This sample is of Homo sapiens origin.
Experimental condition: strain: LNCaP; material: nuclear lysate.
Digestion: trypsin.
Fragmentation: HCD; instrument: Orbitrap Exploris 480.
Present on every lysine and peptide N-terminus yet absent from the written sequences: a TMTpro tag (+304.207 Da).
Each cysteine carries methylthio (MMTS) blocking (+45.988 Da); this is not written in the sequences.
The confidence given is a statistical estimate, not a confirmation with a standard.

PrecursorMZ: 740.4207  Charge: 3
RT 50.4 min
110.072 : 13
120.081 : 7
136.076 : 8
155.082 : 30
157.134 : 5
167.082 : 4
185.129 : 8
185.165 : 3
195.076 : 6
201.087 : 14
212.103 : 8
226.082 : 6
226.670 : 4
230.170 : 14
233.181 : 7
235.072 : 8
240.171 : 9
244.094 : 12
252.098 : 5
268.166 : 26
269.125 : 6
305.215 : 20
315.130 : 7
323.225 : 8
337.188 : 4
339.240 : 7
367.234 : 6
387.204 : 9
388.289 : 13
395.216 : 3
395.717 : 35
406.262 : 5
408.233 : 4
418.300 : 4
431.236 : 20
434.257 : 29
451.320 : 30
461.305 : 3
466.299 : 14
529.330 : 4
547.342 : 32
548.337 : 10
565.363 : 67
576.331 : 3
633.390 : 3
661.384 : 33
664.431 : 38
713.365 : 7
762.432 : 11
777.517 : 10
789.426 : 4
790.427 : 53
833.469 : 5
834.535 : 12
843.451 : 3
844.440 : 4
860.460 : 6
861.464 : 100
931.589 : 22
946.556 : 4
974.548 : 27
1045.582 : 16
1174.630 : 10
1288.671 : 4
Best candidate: EINEALAENPGLVNK [99%]
Modified residues: only the fixed ones
Elemental formula: C85[13C]14H165N21[15N]4O31
Calculated mass: 2218.2454 Da
Mass error: -2.3 ppm
Intensity explained: 76%
Bond coverage: 14 of 14
Measured neutral mass: 2218.240 Da
Specificity: one end was not made by the enzyme
Residues whose order the peaks leave open: none
Peak labels: 155.082 [int. PG], 157.134 [int. AL-CO], 185.129 [int. AL], 201.087 [int. EA], 212.103 [int. NP], 226.082 [int. NE-H2O], 244.094 [int. NE], 268.166 [int. PGL], 269.125 [int. NPG], 305.215 [whole tag], 315.130 [int. NEA], 367.234 [int. PGLV], 406.262 [a1], 434.257 [b1], 451.320 [y1], 466.299 [y6++], 529.330 [b2-H2O], 547.342 [b2], 548.337 [y2-NH3], 565.363 [y2], 633.390 [a3], 661.384 [b3], 664.431 [y3], 762.432 [a4], 777.517 [y4], 790.427 [b4], 833.469 [a5], 834.535 [y5], 843.451 [b5-H2O], 844.440 [b5-NH3], 861.464 [b5], 931.589 [y6], 946.556 [a6], 974.548 [b6], 1045.582 [b7], 1174.630 [b8], 1288.671 [b9]